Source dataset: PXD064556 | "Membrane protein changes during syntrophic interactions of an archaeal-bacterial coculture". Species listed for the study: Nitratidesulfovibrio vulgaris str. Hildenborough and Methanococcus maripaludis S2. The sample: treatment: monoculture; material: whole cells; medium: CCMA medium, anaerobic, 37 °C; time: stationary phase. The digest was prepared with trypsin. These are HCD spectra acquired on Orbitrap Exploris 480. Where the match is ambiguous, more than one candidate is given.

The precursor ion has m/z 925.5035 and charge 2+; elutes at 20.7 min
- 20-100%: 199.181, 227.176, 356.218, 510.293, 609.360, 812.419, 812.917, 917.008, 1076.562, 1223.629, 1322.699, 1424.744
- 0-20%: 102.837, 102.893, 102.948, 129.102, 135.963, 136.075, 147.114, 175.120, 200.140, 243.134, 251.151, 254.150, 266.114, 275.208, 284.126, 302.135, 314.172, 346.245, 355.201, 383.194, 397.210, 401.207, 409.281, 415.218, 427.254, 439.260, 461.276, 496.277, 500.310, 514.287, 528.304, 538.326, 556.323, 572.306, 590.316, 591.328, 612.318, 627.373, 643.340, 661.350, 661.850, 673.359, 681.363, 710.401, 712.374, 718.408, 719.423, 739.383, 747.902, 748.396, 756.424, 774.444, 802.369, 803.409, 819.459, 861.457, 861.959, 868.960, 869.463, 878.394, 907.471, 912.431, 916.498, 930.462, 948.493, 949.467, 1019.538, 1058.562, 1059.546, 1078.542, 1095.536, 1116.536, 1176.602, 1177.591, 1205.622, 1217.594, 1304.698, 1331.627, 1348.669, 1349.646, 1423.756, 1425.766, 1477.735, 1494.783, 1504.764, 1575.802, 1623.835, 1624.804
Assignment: LIEATVFGAETKEDAKK
Conf.: secure
Mods: none
Molecular formula: C82H136N20O28
Calculated monoisotopic mass: 1848.9833 Da
Error: +4.9 ppm
Share of listed intensity explained: 70%
Backbone bonds with an ion: 16 of 16
From protein: Glutamate N-acetyltransferase (argJ, P62065)
Observed mass: 1848.992 Da
Residues whose order the peaks leave open: none
Annotation: 1223.629 is y11 | 1076.562 is y10 | 199.181 is a2 | 227.176 is b2 | 812.917 is y15++ isotope | 1322.699 is y12 | 609.360 is b6-H2O | 812.419 is y15++ | 356.218 is b3 | 510.293 is b5-H2O | 1423.756 is y13 | 129.102 is y1-H2O | 916.498 is precursor-H2O++ | 427.254 is b4 | 1019.538 is y9 | 747.902 is y14++ | 528.304 is b5 | 948.493 is y8 | 346.245 is y3 | 819.459 is y7 | 1623.835 is y15 | 712.374 is y13++ | 1494.783 is y14 | 627.373 is b6 | 612.318 is y11++ | 415.218 is IEAT internal | 869.463 is y16++ isotope | 803.409 is y15-H2O++ | 461.276 is y4 | 284.126 is EAT-H2O internal | 302.135 is EAT internal | 147.114 is y1 | 1504.764 is b14 | 275.208 is y2 | 590.316 is y5 | 1205.622 is y11-H2O | 718.408 is y6 | 868.960 is y16++ | 314.172 is IEA internal | 661.850 is y12++ | 500.310 is a5 | 739.383 is y14-NH3++ | 401.207 is EATV internal | 200.140 is AK internal | 756.424 is b7-H2O | 243.134 is IE internal | 1575.802 is b15 | 1059.546 is y10-NH3 | 774.444 is b7 | 572.306 is y5-H2O | 1304.698 is y12-H2O | 1058.562 is y10-H2O